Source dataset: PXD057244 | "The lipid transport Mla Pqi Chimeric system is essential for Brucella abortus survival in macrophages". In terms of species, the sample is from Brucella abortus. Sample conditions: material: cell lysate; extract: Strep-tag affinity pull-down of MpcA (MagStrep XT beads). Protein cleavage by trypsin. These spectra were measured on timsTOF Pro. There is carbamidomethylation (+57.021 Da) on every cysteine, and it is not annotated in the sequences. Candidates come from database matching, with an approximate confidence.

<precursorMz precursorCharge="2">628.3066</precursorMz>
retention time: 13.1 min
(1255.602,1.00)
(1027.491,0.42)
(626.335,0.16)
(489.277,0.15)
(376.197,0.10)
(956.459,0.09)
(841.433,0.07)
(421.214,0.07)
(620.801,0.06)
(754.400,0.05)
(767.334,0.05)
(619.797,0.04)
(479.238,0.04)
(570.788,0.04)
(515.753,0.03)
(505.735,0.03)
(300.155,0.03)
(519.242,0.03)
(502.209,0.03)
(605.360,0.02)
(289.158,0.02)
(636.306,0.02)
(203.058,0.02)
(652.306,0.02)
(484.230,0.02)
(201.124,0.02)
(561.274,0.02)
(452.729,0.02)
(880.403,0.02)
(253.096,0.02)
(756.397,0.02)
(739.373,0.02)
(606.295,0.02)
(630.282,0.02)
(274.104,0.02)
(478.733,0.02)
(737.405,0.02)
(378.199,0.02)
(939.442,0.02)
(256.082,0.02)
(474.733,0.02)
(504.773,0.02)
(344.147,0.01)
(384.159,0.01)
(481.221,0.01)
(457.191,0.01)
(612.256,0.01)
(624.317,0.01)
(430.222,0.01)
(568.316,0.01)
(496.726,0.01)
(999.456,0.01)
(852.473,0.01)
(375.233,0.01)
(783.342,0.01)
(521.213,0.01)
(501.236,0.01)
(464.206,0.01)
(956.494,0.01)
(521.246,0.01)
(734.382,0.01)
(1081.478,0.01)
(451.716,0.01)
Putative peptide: DIADSQHLSNR 99%
Chemical formula: C50H82N18O20 | Theoretical neutral mass: 1254.5953 Da | Error: +2.7 ppm | Matched intensity: 78% | Bond coverage: 10 of 10 | Protein's organism: Brucella abortus | Neutral mass: 1254.599 Da | Residues whose order the peaks leave open: none
Peak identities: 201.124 is a2, 274.104 is ADS internal, 289.158 is y2, 300.155 is b3, 376.197 is y3, 421.214 is y7 2+, 478.733 is y8 2+, 484.230 is b9 2+, 489.277 is y4, 502.209 is b5, 505.735 is y9-NH3 2+, 570.788 is y10 2+, 612.256 is b6-H2O, 619.797 is parent-NH3 2+, 626.335 is y5, 630.282 is b6, 754.400 is y6, 767.334 is b7, 841.433 is y7, 880.403 is b8, 939.442 is y8-NH3, 956.459 is y8, 1027.491 is y9, 1081.478 is b10, 1255.602 is parent